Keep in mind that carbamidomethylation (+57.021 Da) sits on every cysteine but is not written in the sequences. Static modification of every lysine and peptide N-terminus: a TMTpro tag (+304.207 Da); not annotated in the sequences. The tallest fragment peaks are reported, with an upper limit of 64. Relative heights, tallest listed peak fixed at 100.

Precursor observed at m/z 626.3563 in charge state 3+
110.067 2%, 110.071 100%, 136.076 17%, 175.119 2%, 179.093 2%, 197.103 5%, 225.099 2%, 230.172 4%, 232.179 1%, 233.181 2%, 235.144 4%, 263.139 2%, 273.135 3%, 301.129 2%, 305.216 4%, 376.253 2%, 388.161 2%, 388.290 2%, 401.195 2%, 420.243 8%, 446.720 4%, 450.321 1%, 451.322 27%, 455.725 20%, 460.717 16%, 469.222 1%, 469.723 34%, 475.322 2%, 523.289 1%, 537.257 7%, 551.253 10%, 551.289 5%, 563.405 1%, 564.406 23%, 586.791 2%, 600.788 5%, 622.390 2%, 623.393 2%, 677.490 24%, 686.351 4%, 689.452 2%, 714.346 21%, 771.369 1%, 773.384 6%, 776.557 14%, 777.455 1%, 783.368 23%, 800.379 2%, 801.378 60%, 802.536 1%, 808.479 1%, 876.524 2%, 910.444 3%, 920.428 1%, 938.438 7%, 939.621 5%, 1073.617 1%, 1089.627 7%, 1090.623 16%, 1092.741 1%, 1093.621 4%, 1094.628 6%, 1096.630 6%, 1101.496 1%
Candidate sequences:
1. DMYSHYVLLK (prob. 0.99)
PTMs: only the fixed ones
Calculated mass: 1876.0414 Da
Intensity explained: 78%
Backbone bonds with an ion: 8 of 9
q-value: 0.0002
Organism: Homo sapiens
Order not shown by the fragments: M2-Y3
Fragment ions: {"110.071": "Imm-H", "136.076": "Imm-Y", "197.103": "internal-SH-28", "225.099": "internal-SH", "235.144": "internal-YV-28", "263.139": "internal-YV", "273.135": "internal-HY-28", "301.129": "internal-HY", "305.216": "whole tag", "388.161": "internal-YSH", "420.243": "b1", "451.322": "y1", "460.717": "b5-18(2+)", "469.723": "b5(2+)", "523.289": "a2", "551.253": "b6(2+)", "564.406": "y2", "600.788": "b7(2+)", "677.490": "y3", "686.351": "a3", "714.346": "b3", "773.384": "a4", "776.557": "y4", "783.368": "b4-18", "801.378": "b4", "910.444": "a5", "920.428": "b5-18", "938.438": "b5", "939.621": "y5", "1101.496": "b6"}

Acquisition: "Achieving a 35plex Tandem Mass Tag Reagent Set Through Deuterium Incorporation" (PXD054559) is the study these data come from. Biological source: Homo sapiens. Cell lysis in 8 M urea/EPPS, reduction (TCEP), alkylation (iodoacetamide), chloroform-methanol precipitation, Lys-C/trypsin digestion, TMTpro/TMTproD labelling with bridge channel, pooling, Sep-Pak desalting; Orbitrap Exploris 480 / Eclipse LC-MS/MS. Conditions of this sample: material: cells. For digestion, trypsin was used. Fragmentation used: HCD.